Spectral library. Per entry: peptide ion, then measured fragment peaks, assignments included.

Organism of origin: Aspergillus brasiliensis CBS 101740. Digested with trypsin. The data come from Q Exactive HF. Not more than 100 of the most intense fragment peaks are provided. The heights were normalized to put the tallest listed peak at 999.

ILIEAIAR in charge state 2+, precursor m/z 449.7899
70.066 91
70.607 77
72.081 152
78.989 79
86.097 999 imm(L/I)
100.630 76
107.744 106
107.884 70
118.645 84
120.080 105
121.631 81
129.103 113
135.142 85
175.118 123 y1
187.362 74
199.180 334 a2
227.175 216 b2
302.574 134
302.613 185
361.026 102
363.028 134
430.274 159 y4
467.838 625
559.316 226 y5
672.399 231 y6
785.472 78
Confidence: 0.99

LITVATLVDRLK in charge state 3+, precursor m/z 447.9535
94.382 52
120.081 108
122.048 57
149.023 180
149.045 62
167.055 136
173.128 400
184.241 50
199.180 329 a2
199.225 46
201.123 174
223.064 121
227.176 76 b2
265.876 60
272.161 67 TVA internal
359.029 207
361.026 999
431.089 63
458.288 76 y8²⁺
531.322 60 y4
630.395 136 y5
743.475 127 y6
755.446 52
844.525 100 y7
915.556 297 y8
Confidence: 0.99

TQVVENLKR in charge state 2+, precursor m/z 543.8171
85.292 188
86.097 231 imm(L/I)
86.263 267
104.110 222
105.471 213
107.750 235
119.081 539
121.642 287
124.132 212
129.102 353
175.119 529 y1
183.111 220
188.155 221
230.113 999 b2
246.461 179
329.183 299 b3
377.827 258
395.539 233
659.382 264 y5
758.448 668 y6
857.510 730 y7
Confidence: 0.99